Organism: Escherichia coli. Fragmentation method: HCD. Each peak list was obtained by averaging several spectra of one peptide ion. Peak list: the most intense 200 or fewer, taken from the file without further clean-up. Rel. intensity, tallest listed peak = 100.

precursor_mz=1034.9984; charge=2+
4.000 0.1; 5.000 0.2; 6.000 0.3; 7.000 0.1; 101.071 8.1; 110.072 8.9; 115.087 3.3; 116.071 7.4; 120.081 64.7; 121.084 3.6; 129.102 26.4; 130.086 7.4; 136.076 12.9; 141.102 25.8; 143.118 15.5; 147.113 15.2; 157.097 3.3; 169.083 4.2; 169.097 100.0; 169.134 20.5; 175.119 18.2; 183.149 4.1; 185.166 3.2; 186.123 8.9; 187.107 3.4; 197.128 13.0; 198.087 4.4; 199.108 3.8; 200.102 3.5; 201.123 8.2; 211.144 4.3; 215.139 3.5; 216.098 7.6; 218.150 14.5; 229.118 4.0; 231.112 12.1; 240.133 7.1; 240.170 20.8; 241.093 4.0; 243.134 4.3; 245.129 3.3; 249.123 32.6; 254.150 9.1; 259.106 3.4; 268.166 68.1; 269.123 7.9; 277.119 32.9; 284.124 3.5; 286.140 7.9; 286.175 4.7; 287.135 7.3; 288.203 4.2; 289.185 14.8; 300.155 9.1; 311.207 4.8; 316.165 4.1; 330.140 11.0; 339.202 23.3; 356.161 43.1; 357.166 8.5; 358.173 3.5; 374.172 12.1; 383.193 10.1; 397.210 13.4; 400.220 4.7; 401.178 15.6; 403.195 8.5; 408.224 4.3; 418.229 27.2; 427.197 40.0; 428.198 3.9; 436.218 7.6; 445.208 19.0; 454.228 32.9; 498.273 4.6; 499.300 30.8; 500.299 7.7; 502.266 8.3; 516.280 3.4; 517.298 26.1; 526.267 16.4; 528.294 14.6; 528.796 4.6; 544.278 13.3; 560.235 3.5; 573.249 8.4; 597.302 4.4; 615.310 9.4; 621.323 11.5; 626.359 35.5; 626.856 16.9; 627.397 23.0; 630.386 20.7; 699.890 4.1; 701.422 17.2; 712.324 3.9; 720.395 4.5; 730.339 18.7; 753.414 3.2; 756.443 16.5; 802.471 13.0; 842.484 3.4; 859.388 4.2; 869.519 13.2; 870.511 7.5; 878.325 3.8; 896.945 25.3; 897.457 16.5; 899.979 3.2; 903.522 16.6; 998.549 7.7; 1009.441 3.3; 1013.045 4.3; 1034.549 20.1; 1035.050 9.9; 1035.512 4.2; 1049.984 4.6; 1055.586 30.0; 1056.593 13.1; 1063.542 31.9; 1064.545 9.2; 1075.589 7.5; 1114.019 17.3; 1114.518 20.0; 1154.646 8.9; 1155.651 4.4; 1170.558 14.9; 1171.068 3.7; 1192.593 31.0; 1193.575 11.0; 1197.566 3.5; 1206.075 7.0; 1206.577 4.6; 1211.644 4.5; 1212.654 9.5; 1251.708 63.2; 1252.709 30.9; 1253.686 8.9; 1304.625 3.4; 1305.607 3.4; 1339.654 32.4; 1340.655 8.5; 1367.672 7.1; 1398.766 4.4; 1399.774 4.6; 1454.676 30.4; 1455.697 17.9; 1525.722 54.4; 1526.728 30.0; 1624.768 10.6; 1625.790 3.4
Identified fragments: imm F 120.081, imm F isotope 121.084, y1-H2O 129.102, y1-NH3 130.086, internal-PA-CO 141.102, y1 147.113, internal-PA 169.097, y2-NH3 201.123, y2 218.150, internal-VE 229.118, internal-FP 245.129, a2 249.123, b2-H2O 259.106, internal-PAV 268.166, b2 277.119, internal-VAD 286.140, internal-TAL 286.175, y3 289.185, internal-VEA 300.155, internal-FPA 316.165, internal-PAVA 339.202, b3-H2O 356.161, b3-H2O isotope 357.166, b3-H2O 2nd isotope 358.173, b3 374.172, y4-H2O 400.220, y4 418.229, b4-H2O 427.197, b4-H2O isotope 428.198, b4 445.208, internal-PAVAD 454.228, a5 516.280, y5 517.298, b5-H2O 526.267, b5 544.278, b6-H2O 597.302, b6 615.310, y6 630.386, y7 701.422, b7-H2O 712.324, b7 730.339, y8 802.471, b8-H2O 859.388, y17^2+ 896.945, y17^2+ isotope 897.457, y9 903.522, y10 1063.542, y10 isotope 1064.545, y11 1192.593, y12 1339.654, y12 isotope 1340.655, y13 1454.676, y13 isotope 1455.697, y14 1525.722, y14 isotope 1526.728, y15 1624.768, y15 isotope 1625.790
Ranking:
1. EFPAVADFEC[+57.0215]TTALVEAAK, probability 99%
Mods: carbamidomethylation on C10 | Molecular formula: C92H141N21O31S | Theoretical neutral mass: 2067.9823 Da | Bond coverage: 17 of 18 | Stretches of unproven order: E1-F2